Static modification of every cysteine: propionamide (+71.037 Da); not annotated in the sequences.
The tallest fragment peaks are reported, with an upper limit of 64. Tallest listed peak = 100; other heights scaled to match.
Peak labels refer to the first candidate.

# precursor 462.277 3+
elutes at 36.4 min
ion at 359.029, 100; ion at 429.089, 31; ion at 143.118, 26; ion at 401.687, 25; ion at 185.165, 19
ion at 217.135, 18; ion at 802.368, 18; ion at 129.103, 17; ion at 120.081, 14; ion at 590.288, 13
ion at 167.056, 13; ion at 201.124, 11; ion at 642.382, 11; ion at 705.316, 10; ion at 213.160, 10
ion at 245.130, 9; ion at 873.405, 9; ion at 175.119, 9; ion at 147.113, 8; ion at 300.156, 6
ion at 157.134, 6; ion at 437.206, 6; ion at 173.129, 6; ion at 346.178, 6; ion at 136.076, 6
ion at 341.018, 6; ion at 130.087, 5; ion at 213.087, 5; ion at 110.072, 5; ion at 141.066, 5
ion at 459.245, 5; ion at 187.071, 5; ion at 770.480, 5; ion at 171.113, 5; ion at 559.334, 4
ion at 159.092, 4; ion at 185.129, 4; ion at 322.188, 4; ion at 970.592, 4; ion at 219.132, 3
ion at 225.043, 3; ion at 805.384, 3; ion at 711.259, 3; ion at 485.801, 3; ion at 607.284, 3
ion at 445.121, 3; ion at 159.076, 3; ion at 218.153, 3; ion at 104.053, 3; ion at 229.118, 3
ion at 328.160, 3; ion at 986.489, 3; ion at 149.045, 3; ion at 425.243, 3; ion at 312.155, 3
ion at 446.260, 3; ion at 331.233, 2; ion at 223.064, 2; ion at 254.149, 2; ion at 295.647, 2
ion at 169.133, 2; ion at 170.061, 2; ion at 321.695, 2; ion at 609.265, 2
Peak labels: 147.11 = y1, 218.15 = y2, 331.23 = y3, 446.26 = y4, 642.38 = y6, 321.70 = y6^2, 770.48 = y7, 970.59 = y9, 485.80 = y9^2, 559.33 = y10^2, 171.11 = b2, 129.10 = y1-H2O, 130.09 = y1-NH3, 201.12 = y2-NH3, 143.12 = a2, 120.08 = imm(F)
First choice: GIPFTVKPVDLAK
P(correct): 0.99
Next best: none in contention
Monoisotopic mass: 1383.8126 Da; Backbone bonds with an ion: 9 of 12; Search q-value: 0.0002; Precursor neutral mass: 1383.809 Da
Looks chimeric with: ADIVIAPDMHFR [z=3] - 175.12 = y1, 187.07 = b2, 300.16 = b3, 322.19 = y2, 459.25 = y3, 590.29 = y4, 705.32 = y5, 802.37 = y6, 873.41 = y7, 986.49 = y8

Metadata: Cleavage enzyme: trypsin. These spectra were measured on Q Exactive.